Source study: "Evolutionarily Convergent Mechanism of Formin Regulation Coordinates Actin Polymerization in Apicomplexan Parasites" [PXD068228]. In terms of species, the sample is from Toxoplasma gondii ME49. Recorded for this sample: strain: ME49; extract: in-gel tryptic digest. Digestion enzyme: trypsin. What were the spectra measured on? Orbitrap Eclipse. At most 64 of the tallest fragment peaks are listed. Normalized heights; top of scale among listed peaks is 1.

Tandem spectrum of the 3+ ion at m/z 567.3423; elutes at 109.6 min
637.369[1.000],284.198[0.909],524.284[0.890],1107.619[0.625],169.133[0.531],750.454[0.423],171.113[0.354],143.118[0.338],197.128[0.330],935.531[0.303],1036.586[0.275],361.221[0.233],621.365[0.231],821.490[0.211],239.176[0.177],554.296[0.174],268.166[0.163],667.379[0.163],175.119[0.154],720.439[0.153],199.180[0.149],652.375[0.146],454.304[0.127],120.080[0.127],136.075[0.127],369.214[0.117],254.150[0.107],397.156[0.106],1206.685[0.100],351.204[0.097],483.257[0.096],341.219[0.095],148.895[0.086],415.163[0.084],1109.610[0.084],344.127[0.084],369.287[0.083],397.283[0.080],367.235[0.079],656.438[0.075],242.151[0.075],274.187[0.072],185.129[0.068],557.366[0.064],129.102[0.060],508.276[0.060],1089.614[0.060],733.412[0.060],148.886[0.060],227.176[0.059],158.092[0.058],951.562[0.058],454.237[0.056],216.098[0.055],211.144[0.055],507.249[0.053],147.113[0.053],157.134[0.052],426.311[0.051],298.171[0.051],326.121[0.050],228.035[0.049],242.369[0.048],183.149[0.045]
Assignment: GLLLPVATNALLYSVR
Probability: 99%
Modified residues: none
Precursor mass error: +1.1 ppm
Share of listed intensity explained: 75%
Cleavages seen: 14 of 15
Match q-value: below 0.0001
Source protein: AP2 domain transcription factor AP2X-1 (AP2X1, S8G6D4)
Stretches of unproven order: G1-L2
Assigned peaks: immonium Y 136.075, a2 143.118, int AL-CO 157.134, y1-NH3 158.092, int PV-CO 169.133, b2 171.113, y1 175.119, int LP-CO 183.149, int AL 185.129, int PV 197.128, int LL-CO 199.180, int LP 211.144, int TN 216.098, int LL 227.176, int PVA 268.166, y2 274.187, b3 284.198, y3 361.221, int PVAT 369.214, a4 369.287, b4 397.283, int PVATN 483.257, y4 524.284, int PVATNA 554.296, y5 637.369, y12^2 652.375, y6 750.454, y7 821.490, y8 935.531, y9 1036.586, y10-H2O 1089.614, y10 1107.619, y11 1206.685